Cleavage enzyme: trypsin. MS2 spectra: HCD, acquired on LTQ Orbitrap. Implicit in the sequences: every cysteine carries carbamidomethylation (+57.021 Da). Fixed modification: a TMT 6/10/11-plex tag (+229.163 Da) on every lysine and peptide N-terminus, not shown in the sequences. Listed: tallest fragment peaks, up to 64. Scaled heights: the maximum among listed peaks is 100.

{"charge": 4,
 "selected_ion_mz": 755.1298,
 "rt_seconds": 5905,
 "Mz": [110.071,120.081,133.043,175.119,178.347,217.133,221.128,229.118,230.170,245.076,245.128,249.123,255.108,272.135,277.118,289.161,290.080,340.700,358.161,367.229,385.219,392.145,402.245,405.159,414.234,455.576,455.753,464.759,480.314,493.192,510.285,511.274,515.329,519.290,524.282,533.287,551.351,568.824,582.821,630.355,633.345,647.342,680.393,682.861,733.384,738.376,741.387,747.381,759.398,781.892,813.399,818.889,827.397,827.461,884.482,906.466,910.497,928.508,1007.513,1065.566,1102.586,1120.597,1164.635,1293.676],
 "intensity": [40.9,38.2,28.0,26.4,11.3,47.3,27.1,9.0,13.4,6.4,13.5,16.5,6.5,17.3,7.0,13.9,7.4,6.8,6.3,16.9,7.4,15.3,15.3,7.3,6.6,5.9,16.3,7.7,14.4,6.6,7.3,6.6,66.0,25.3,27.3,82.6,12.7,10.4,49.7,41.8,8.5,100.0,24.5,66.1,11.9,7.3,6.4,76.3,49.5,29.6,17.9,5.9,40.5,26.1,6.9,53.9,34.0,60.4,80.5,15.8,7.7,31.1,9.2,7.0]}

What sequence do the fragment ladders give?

The precursor's neutral mass is 3016.490 Da, given m/z 755.1298 and charge 4+.

y series, read from the C-terminus, starting from water plus a proton (19.018):
y1 175.119: +156.101 = R
y2 289.161: +114.042 = N
y3 402.245: +113.084 = L/I
y4 515.329: +113.084 = L/I
y5 630.355: +115.026 = D
y6 759.398: +129.043 = E
y7 906.466: +147.068 = F
y8 1007.513: +101.047 = T
y9 1120.597: +113.084 = L/I
MH+ minus the last y ion: 1896.90 = a stretch that the mass alone does not identify

In the b series, reading runs from the N-terminus and begins at a proton (1.007):
b1 367.229: +366.222 = H with the terminal +229.16
b2 480.314: +113.085 = L/I
b3 551.351: +71.037 = A
b4 680.393: +129.042 = E
b5 827.461: +147.068 = F
b6 928.508: +101.047 = T
b7 1065.566: +137.058 = H
b8 1164.635: +99.069 = V
b9 1293.676: +129.041 = E

From b 1293.676, y 1120.597 and the neutral mass: 604.23 = a stretch that the mass alone does not identify

That gives HLAEFTHVE[604.23]LTFEDLLNR; these steps do not settle the rest. Mass does not tell L from I, so L stands for either.

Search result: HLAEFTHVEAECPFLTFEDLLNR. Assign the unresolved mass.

The gap of 604.23 is AEC(+57.02)PF, calculated 604.232.
Whole peptide: calculated 3016.496 Da, measured 3016.490.

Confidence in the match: secure
Labelled peaks:
immonium H: 110.07
immonium F: 120.08
immonium C(cam): 133.04
y1: 175.12
int. PF-CO: 217.13
int. FT-CO: 221.13
int. VE: 229.12
intact tag: 230.17
int. ED: 245.08
int. PF: 245.13
int. FT: 249.12
y2-NH3: 272.14
int. EF: 277.12
y2: 289.16
int. EC: 290.08
b4^2: 340.70
int. EDL: 358.16
b1: 367.23
y3-NH3: 385.22
int. FED: 392.15
y3: 402.25
int. CPF: 405.16
b5^2: 414.23
b10^3: 455.58
b6-H2O^2: 455.75
b6^2: 464.76
b2: 480.31
int. TFED: 493.19
y4: 515.33
b7-H2O^2: 524.28
b7^2: 533.29
b3: 551.35
b8^2: 582.82
y5: 630.36
b9^2: 647.34
b4: 680.39
b10^2: 682.86
b11-H2O^2: 738.38
y6-H2O: 741.39
b11^2: 747.38
y6: 759.40
y13-NH3^2: 818.89
b12^2: 827.40
b5: 827.46
y7: 906.47
b6-H2O: 910.50
b6: 928.51
y8: 1007.51
b7: 1065.57
y9-H2O: 1102.59
y9: 1120.60
b8: 1164.64
b9: 1293.68